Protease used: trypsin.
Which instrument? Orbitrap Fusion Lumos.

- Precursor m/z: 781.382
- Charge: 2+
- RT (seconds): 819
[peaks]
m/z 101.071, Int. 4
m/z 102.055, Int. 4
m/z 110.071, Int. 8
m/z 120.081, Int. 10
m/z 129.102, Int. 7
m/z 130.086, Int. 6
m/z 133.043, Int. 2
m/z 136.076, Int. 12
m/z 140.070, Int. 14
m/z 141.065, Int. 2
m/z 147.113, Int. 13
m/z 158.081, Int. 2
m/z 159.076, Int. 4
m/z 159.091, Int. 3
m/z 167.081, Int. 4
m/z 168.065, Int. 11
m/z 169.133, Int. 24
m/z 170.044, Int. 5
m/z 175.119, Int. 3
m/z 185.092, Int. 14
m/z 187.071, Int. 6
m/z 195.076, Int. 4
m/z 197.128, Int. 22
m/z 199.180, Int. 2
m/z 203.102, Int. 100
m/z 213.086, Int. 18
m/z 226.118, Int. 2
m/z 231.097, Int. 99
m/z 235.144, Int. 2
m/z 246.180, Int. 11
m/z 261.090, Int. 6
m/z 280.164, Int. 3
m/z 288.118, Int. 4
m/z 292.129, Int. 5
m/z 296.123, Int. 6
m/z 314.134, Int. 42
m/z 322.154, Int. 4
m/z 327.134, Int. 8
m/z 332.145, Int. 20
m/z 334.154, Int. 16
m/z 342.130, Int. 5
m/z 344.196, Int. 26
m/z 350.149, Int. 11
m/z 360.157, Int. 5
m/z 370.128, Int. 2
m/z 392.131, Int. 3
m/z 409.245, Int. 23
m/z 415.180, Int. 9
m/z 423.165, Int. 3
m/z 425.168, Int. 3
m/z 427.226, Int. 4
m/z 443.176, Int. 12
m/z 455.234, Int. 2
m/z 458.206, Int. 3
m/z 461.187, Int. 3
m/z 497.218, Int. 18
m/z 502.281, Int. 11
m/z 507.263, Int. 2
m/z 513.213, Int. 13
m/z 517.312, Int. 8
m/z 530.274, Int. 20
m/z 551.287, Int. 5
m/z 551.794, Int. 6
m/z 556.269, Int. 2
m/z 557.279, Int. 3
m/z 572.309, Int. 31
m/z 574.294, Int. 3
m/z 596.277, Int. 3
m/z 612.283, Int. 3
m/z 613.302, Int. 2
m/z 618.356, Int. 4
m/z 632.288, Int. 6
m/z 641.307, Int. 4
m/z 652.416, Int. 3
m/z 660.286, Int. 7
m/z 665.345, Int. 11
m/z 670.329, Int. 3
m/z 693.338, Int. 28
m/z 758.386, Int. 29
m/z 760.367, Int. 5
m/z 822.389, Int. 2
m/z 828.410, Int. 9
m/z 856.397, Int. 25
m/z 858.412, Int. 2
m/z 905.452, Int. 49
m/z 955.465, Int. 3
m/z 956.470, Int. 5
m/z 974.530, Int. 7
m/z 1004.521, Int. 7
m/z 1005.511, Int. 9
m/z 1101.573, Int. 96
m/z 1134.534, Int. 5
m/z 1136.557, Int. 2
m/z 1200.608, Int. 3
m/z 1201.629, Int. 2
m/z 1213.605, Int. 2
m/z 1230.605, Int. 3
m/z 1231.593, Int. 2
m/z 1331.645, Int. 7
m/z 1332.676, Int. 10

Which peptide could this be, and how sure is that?
TETEPVFWYYVK, 0.99

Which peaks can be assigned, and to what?
imm. E (102.055) | imm. F (120.081) | y(1)-H2O (129.102) | y(1)-NH3 (130.086) | imm. Y (136.076) | y(1) (147.113) | imm. W (159.091) | int. PV-CO (169.133) | int. PV (197.128) | a(2) (203.102) | b(2)-H2O (213.086) | b(2) (231.097) | y(2) (246.180) | b(3)-H2O (314.134) | int. WY-CO (322.154) | int. YY (327.134) | b(3) (332.145) | int. FW (334.154) | int. PVF (344.196) | int. WY (350.149) | y(3) (409.245) | b(4)-H2O (443.176) | b(4) (461.187) | int. FWY (497.218) | int. WYY (513.213) | int. PVFW (530.274) | y(8)(2+) (551.287) | y(8)(2+) M+1 (551.794) | y(4) (572.309) | int. WYYV (612.283) | int. PVFWY (693.338) | y(5) (758.386) | int. PVFWYY (856.397) | y(6) (905.452) | y(7) (1004.521) | y(8) (1101.573) | y(9) (1230.605)

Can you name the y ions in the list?
y1, y2, y3, y4, y5, y6, y7, y8 and y9.

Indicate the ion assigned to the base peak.
m/z 203.102 = a(2); the first 2 residues (TE), charge 1+, minus CO.

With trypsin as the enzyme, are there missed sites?
Missed cleavages: none.

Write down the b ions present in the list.
b2, b3 and b4.